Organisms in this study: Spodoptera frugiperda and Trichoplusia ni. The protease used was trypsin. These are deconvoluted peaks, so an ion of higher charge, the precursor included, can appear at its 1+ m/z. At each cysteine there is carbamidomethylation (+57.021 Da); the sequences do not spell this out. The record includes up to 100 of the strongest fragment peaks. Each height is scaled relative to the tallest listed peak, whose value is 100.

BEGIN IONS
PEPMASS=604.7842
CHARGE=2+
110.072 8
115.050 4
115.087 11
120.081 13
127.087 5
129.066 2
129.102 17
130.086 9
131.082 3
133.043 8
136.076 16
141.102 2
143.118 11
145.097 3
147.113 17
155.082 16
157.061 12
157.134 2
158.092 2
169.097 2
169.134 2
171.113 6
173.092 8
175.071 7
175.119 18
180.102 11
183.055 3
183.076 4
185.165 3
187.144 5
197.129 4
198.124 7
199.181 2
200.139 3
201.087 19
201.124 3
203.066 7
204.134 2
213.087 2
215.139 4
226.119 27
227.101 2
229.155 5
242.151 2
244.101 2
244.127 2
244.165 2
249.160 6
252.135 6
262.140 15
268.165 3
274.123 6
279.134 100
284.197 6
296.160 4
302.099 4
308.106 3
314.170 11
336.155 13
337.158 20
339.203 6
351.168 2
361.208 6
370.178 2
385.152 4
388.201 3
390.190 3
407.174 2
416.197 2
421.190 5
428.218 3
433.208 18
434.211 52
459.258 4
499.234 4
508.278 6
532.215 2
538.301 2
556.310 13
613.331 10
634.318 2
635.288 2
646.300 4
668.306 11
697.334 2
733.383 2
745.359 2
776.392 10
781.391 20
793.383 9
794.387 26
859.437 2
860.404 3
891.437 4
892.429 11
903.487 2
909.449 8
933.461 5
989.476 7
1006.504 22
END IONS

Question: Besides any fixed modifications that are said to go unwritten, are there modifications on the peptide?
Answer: No reportable modification.

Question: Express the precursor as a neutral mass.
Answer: 1207.554 Da, i.e. (m/z − 1.00728) × 2.

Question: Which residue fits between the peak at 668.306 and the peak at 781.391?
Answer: The residue matching the gap of 113.085 is leucine or isoleucine (L/I), residue mass 113.084.

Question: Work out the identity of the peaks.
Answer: 120.08: immonium F; 129.10: y1-H2O; 130.09: y1-NH3; 133.04: immonium C(cam); 147.11: y1; 175.07: a2; 203.07: b2; 244.13: y2-H2O; 262.14: y2; 339.20: int PQL; 361.21: y3; 407.17: int CFV; 421.19: int LCF; 499.23: int PQLC; 508.28: y4; 646.30: int PQLCF; 668.31: y5; 781.39: y6; 891.44: y7-H2O; 892.43: y7-NH3; 909.45: y7; 989.48: y8-NH3; 1006.50: y8

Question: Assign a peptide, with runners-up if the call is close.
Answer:
1) SDPQLCFVDK: 99%